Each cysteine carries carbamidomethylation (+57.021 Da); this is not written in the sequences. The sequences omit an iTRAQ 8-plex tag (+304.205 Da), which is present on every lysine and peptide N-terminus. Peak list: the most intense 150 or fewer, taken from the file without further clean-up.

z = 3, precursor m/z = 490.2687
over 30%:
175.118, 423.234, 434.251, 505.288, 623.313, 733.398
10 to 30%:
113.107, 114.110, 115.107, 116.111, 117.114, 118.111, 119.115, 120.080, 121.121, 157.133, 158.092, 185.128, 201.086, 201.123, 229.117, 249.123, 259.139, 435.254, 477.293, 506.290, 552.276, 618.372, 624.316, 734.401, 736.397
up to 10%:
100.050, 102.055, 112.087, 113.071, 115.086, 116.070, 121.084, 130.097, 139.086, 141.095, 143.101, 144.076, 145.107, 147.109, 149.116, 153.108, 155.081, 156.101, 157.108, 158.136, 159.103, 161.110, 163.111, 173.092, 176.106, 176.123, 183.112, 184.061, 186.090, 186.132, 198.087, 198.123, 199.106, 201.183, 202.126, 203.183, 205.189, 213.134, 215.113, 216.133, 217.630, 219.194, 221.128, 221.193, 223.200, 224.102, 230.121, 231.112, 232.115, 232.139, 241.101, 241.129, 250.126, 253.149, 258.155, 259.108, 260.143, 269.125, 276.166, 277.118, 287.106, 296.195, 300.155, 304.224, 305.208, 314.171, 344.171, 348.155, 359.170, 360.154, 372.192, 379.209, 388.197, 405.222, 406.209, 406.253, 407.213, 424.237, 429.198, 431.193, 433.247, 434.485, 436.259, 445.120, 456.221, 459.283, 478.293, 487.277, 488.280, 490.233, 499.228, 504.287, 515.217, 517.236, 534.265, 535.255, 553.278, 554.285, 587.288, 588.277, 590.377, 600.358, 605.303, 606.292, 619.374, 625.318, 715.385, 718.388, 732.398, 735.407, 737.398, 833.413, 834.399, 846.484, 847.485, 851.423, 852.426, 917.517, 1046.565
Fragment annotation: y1 = 175.118, y2 = 276.166, y3 = 423.234, y4 = 552.276, y5 = 623.313, y6 = 736.397, y7 = 851.423, b1 = 434.251, b2 = 505.288, b3 = 618.372, b4 = 733.398, b5 = 846.484, b6 = 917.517, b7 = 1046.565, y1-H2O = 157.108, y1-NH3 = 158.092, y2-H2O = 258.155, y2-NH3 = 259.139, y3-H2O = 405.222, y3-NH3 = 406.209, y4-H2O = 534.265, y4-NH3 = 535.255, y5-H2O = 605.303, y5-NH3 = 606.292, y6-H2O = 718.388, y7-H2O = 833.413, y7-NH3 = 834.399, b2-H2O = 487.277, b3-H2O = 600.358, b4-H2O = 715.385, a2 = 477.293, a3 = 590.377, internal AL-CO = 157.133, internal AE-CO = 173.092, internal AL = 185.128, internal AE = 201.086, internal LD-CO = 201.123, internal FT-CO = 221.128, internal LD = 229.117, internal FT-H2O = 231.112, internal FT = 249.123, internal EF-H2O = 259.108, internal EF = 277.118, internal ALD = 300.155, internal LAE = 314.171, internal AEF = 348.155, internal DLAE = 429.198, E immonium = 102.055, R-NH3 immonium = 112.087, cleaved tag = 305.208, reporter ion = 113.107, reporter ion = 114.110, reporter ion = 115.107, reporter ion = 116.111, reporter ion = 117.114, reporter ion = 118.111, reporter ion = 119.115, reporter ion = 121.121, internal AL-CO iso1 = 158.136, y1 iso1 = 176.123, internal AL iso1 = 186.132, internal LD-CO iso1 = 202.126, internal LD iso1 = 230.121, internal FT-H2O iso1 = 232.115, internal FT iso1 = 250.126, y2-NH3 iso1 = 260.143, y3-NH3 iso1 = 407.213, y3 iso1 = 424.237, b1 iso1 = 435.254, b1 iso2 = 436.259, a2 iso1 = 478.293, b2-H2O iso1 = 488.280, b2 iso1 = 506.290, y4 iso1 = 553.278, y4 iso2 = 554.285, b3 iso1 = 619.374, y5 iso1 = 624.316, y5 iso2 = 625.318, b4 iso1 = 734.401, b4 iso2 = 735.407, y6 iso1 = 737.398, b5 iso1 = 847.485, y7 iso1 = 852.426
Candidate: EALDLAEFTR [99%]
Modified residues: only the fixed ones
Formula: C58[13C]7H105N16[15N]O21
Share of listed intensity explained: 83%
Order not shown by the fragments: none

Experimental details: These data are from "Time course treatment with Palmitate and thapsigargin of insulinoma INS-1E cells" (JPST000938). The analysed material came from Rattus rattus. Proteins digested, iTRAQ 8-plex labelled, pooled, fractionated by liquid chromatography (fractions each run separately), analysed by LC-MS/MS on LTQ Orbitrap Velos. Sample conditions: material: INS-1E insulinoma cells; strain: INS-1E. The proteins had been digested by trypsin. The measurements used LTQ Orbitrap Velos as the mass spectrometer and HCD for fragmentation.